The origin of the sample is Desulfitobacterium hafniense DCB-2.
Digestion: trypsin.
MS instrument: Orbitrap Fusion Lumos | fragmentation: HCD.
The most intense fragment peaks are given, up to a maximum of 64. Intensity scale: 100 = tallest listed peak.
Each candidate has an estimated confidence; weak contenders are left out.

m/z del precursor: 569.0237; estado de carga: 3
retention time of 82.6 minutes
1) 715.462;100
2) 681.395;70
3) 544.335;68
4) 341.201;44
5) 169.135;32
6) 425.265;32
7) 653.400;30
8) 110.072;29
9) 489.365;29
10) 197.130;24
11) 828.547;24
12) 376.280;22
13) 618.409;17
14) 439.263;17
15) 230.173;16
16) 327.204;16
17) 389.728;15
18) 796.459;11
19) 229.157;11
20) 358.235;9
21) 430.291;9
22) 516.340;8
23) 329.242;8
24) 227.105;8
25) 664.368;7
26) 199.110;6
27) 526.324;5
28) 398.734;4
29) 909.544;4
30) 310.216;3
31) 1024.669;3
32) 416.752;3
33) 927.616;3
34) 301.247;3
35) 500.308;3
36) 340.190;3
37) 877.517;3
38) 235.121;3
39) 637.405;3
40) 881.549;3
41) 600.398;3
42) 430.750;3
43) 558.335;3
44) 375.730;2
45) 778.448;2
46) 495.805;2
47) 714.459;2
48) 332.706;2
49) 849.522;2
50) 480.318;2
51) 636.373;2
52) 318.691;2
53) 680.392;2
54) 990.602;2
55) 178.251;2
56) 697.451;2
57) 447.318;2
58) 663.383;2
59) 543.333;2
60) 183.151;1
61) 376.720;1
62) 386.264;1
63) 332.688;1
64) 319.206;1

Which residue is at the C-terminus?
Lysine, symbol K.

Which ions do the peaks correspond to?
| m/z | ion |
|---|---|
| 376.280 | y1 |
| 489.365 | y2 |
| 618.409 | y3 |
| 715.462 | y4 |
| 358.235 | y4²⁺ |
| 828.547 | y5 |
| 927.616 | y6 |
| 1024.669 | y7 |
| 329.242 | b1 |
| 430.291 | b2 |
| 544.335 | b3 |
| 681.395 | b4 |
| 341.201 | b4²⁺ |
| 778.448 | b5 |
| 389.728 | b5²⁺ |
| 877.517 | b6 |
| 439.263 | b6²⁺ |
| 990.602 | b7 |
| 495.805 | b7²⁺ |
| 600.398 | y3-H2O |
| 697.451 | y4-H2O |
| 526.324 | b3-H2O |
| 663.383 | b4-H2O |
| 664.368 | b4-NH3 |
| 332.688 | b4-NH3²⁺ |
| 430.750 | b6-NH3²⁺ |
| 301.247 | a1 |
| 516.340 | a3 |
| 653.400 | a4 |
| 849.522 | a6 |
| 169.135 | int. PV-CO |
| 197.130 | int. PV |
| 199.110 | int. PE-CO |
| 227.105 | int. PE |
| 235.121 | int. HP |
| 310.216 | int. PVL |
| 340.190 | int. LPE |
| 110.072 | imm. H |
| 230.173 | tag ion |

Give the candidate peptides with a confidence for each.
- (+229.16)-VTNHPVLPELK(+229.16), probability 99%

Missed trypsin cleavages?
None present.

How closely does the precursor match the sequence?
Calculated m/z 569.0186 implies an error of +9.0 ppm.

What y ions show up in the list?
y1, y2, y3, y4, y5, y6 and y7.